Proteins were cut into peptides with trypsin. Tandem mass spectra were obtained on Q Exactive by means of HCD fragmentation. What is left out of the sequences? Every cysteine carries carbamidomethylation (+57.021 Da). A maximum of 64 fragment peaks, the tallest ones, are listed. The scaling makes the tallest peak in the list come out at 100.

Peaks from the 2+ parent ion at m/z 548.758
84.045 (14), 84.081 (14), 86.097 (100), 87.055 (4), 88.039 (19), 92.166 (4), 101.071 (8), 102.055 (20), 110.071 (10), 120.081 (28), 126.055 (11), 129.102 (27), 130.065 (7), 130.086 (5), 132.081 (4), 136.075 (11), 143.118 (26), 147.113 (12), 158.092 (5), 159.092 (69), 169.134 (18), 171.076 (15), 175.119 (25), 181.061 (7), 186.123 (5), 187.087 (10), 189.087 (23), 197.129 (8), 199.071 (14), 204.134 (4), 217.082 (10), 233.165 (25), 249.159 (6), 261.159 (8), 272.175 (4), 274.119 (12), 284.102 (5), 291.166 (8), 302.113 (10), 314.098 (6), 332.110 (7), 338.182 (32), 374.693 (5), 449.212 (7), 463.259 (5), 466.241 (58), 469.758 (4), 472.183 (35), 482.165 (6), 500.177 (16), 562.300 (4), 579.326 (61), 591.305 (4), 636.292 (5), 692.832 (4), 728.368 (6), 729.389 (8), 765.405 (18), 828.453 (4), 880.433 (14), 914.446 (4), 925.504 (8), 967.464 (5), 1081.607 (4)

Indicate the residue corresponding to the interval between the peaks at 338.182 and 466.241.
gap=128.059; residue=glutamine (Q); residue mass=128.059

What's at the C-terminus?
Arginine, i.e. R.

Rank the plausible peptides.
ESDWLQYR 0.99

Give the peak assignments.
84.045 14 immonium E-H2O
84.081 14 unassigned
86.097 100 immonium L/I
87.055 4 unassigned
88.039 19 immonium D
92.166 4 unassigned
101.071 8 immonium Q
102.055 20 a1
110.071 10 unassigned
120.081 28 unassigned
126.055 11 unassigned
129.102 27 unassigned
130.065 7 unassigned
130.086 5 unassigned
132.081 4 unassigned
136.075 11 immonium Y
143.118 26 unassigned
147.113 12 unassigned
158.092 5 y1-NH3
159.092 69 immonium W
169.134 18 unassigned
171.076 15 unassigned
175.119 25 y1
181.061 7 unassigned
186.123 5 unassigned
187.087 10 unassigned
189.087 23 a2
197.129 8 unassigned
199.071 14 b2-H2O
204.134 4 unassigned
217.082 10 b2
233.165 25 unassigned
249.159 6 unassigned
261.159 8 unassigned
272.175 4 unassigned
274.119 12 DW-CO internal
284.102 5 unassigned
291.166 8 unassigned
302.113 10 DW internal
314.098 6 b3-H2O
332.110 7 b3
338.182 32 y2
374.693 5 y5-NH3^2
449.212 7 y3-NH3
463.259 5 unassigned
466.241 58 y3
469.758 4 unassigned
472.183 35 unassigned
482.165 6 unassigned
500.177 16 b4-H2O
562.300 4 y4-NH3
579.326 61 y4
591.305 4 unassigned
636.292 5 unassigned
692.832 4 unassigned
728.368 6 unassigned
729.389 8 unassigned
765.405 18 y5
828.453 4 unassigned
880.433 14 y6
914.446 4 unassigned
925.504 8 unassigned
967.464 5 y7
1081.607 4 unassigned

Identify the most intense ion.
m/z 86.097 represents immonium L/I, namely the immonium ion of leucine or isoleucine.

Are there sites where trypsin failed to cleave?
Count: 0.